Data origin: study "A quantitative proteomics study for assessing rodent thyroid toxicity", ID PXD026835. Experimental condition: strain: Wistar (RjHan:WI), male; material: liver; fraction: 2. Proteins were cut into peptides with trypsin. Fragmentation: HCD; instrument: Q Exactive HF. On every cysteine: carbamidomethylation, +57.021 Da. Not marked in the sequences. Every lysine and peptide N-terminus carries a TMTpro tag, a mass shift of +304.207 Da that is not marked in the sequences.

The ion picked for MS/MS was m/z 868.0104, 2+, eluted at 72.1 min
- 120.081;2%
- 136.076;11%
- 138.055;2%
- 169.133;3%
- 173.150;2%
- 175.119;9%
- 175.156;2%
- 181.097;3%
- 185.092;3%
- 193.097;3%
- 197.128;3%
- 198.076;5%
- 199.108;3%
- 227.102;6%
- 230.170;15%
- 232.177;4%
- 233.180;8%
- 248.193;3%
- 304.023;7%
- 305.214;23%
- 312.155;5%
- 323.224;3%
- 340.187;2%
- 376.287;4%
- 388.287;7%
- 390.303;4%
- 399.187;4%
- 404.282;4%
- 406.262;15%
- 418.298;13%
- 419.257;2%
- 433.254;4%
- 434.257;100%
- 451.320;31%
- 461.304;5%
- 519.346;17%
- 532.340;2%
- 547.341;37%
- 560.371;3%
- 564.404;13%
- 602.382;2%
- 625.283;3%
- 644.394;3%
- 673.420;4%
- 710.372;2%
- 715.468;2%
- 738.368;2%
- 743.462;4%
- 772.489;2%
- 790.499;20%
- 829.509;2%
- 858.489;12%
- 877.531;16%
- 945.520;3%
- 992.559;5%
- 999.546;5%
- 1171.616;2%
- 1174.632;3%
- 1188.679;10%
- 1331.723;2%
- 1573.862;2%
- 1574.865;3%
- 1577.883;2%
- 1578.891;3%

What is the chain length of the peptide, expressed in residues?
Residues: 10.

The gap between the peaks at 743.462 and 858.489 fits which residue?
The observed gap, 115.027, agrees with the residue mass of aspartate (D), 115.027.

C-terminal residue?
Residue: lysine (K).

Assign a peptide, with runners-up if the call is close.
EIPVDSPELK [99%]

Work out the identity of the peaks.
451.320  y1
564.404  y2
790.499  y4
877.531  y5
992.559  y6
1188.679  y8
434.257  b1
547.341  b2
644.394  b3
743.462  b4
858.489  b5
945.520  b6
1171.616  b8
772.489  y4-H2O
406.262  a1
519.346  a2
715.468  a4
169.133  int PV-CO
185.092  int SP
197.128  int PV
199.108  int PE-CO
227.102  int PE
312.155  int PVD
340.187  int PEL
399.187  int PVDS
625.283  int PVDSPE
305.214  cleaved tag

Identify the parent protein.
T-kininogen 1 (Map1, P01048), residues 269 to 278 (not unique: other genes encoding it, 2).

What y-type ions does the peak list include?
y1, y2, y4, y5, y6 and y8.

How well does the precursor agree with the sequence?
Calc. m/z 868.0103, error +0.1 ppm.

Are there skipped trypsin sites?
No missed cleavages.